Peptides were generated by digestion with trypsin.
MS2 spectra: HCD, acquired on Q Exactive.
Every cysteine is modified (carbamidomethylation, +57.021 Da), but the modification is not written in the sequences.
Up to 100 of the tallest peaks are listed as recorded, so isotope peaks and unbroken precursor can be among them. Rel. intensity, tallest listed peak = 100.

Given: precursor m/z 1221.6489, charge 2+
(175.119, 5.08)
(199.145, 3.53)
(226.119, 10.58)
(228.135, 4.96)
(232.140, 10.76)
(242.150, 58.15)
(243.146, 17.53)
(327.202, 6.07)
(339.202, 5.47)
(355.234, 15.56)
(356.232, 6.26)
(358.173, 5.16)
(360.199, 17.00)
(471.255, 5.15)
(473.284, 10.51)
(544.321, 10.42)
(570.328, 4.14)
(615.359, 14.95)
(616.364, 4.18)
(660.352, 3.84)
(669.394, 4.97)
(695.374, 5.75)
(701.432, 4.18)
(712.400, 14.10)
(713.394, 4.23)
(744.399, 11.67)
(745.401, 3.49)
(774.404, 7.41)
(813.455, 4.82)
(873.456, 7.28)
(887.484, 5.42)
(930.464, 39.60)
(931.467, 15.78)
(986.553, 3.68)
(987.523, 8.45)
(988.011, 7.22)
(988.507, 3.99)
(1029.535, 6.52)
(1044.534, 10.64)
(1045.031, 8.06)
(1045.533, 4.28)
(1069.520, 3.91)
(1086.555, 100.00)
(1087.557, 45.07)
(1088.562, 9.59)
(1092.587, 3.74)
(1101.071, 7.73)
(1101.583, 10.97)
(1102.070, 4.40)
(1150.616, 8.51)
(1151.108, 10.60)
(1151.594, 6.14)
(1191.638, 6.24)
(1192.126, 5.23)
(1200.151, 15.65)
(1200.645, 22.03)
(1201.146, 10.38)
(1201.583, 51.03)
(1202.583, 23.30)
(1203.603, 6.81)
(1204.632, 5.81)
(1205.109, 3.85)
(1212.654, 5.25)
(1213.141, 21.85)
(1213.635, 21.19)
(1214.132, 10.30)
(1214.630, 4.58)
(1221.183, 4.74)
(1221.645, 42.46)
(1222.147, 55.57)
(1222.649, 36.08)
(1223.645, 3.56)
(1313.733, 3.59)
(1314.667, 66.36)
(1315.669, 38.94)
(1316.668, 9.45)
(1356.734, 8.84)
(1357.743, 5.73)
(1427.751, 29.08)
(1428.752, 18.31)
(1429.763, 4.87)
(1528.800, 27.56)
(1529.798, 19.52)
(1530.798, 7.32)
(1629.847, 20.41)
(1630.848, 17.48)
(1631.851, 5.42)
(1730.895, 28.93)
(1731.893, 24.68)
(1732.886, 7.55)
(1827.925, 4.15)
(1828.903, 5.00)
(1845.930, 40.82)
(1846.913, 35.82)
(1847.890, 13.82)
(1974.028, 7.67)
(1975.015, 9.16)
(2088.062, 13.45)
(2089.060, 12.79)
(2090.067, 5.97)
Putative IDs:
1) (carb)-VVINKDTTTIIDGVGEEAAIQGR (confidence 90%)
Mods: carbamylation on the N-terminus
Elemental formula: C103H176N30O38
Calculated monoisotopic mass: 2441.2762 Da
Explained intensity: 83%
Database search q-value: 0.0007
Observed mass: 2441.283 Da
Interpreted peaks: 175.119 is y1 +R, 232.140 is y2 +G, 360.199 is y3 +Q, 473.284 is y4 +I, 544.321 is y5 +A, 615.359 is y6 +A, 744.399 is y7 +E, 930.464 is y9 +GE, 1029.535 is y10 +V, 1086.555 is y11 +G, 1201.583 is y12 +D, 1314.667 is y13 +I, 1427.751 is y14 +I, 1528.800 is y15 +T, 1629.847 is y16 +T, 1730.895 is y17 +T, 1845.930 is y18 +D, 1974.028 is y19 +K, 987.523 is y19++, 2088.062 is y20 +N, 1044.534 is y20++, 1101.071 is y21++ +I, 1150.616 is y22++ +V, 242.150 is b2 +(carb)-VV, 355.234 is b3 +I, 712.400 is b6 +NKD, 813.455 is b7 +T, 1356.734 is b12, 1827.925 is b17, 1069.520 is y11-NH3, 1828.903 is y18-NH3, 695.374 is b6-NH3, 1212.654 is p-H2O++, 1213.141 is p-NH3++, 1221.645 is p++, 228.135 is internal IN, 243.146 is internal NK, 327.202 is internal VIN, 356.232 is internal INK, 358.173 is internal NKD, 471.255 is internal INKD, 616.364 is y6 13C, 745.401 is y7 13C, 931.467 is y9 13C, 1045.031 is y20++ 13C, 1045.533 is y20++ 13C2, 1087.557 is y11 13C, 1088.562 is y11 13C2, 1151.108 is y22++ 13C, 1202.583 is y12 13C, 1213.635 is p-NH3++ 13C, 1214.132 is p-NH3++ 13C2, 1214.630 is p-NH3++ 13C3, 1222.147 is p++ 13C, 1222.649 is p++ 13C2, 1315.669 is y13 13C, 1316.668 is y13 13C2, 1357.743 is b12 13C, 1428.752 is y14 13C, 1429.763 is y14 13C2, 1529.798 is y15 13C, 1530.798 is y15 13C2, 1630.848 is y16 13C, 1631.851 is y16 13C2, 1731.893 is y17 13C, 1732.886 is y17 13C2, 2089.060 is y20 13C, 2090.067 is y20 13C2